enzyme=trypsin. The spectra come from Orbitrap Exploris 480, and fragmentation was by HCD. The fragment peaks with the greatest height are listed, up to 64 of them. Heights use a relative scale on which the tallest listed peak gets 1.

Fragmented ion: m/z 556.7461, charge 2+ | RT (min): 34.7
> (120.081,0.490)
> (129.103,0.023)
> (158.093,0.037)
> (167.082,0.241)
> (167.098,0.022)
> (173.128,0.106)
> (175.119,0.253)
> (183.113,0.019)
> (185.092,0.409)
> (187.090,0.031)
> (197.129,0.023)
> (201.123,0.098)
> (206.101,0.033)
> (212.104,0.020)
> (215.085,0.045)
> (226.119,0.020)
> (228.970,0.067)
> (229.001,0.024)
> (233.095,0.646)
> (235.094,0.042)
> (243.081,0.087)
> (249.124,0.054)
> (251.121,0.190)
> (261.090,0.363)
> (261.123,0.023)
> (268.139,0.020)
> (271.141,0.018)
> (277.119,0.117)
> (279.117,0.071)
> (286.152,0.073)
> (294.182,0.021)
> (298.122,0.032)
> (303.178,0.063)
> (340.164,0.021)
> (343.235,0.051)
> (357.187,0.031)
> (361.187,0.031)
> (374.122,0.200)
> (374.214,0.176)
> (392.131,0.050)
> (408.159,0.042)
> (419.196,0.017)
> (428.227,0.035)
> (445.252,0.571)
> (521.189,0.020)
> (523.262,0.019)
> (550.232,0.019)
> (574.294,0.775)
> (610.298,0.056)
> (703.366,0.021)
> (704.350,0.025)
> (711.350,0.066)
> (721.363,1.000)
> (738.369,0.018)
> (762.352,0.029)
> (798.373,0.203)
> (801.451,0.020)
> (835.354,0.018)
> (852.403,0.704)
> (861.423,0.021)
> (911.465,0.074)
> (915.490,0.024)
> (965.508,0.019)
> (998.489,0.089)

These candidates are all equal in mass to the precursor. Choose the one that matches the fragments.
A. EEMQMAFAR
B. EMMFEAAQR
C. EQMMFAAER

Final answer: B, EMMFEAAQR.

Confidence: 0.99
Explained peaks:
| m/z | ion |
|---|---|
| 175.119 | y1+ +R |
| 303.178 | y2+ +Q |
| 374.214 | y3+ +A |
| 445.252 | y4+ +A |
| 574.294 | y5+ +E |
| 721.363 | y6+ +F |
| 361.187 | y6++ |
| 852.403 | y7+ +M |
| 261.090 | b2+ +EM |
| 392.131 | b3+ +M |
| 158.093 | y1-NH3+ |
| 286.152 | y2-NH3+ |
| 357.187 | y3-NH3+ |
| 428.227 | y4-NH3+ |
| 243.081 | b2-H2O+ |
| 374.122 | b3-H2O+ |
| 521.189 | b4-H2O+ |
| 233.095 | a2+ |
| 249.124 | internal-FE-CO |
| 251.121 | internal-MF-CO |
| 271.141 | internal-AAQ |
| 277.119 | internal-FE |
| 279.117 | internal-MF |
| 408.159 | internal-MFE |
| 419.196 | internal-FEAA |
| 120.081 | Imm-F |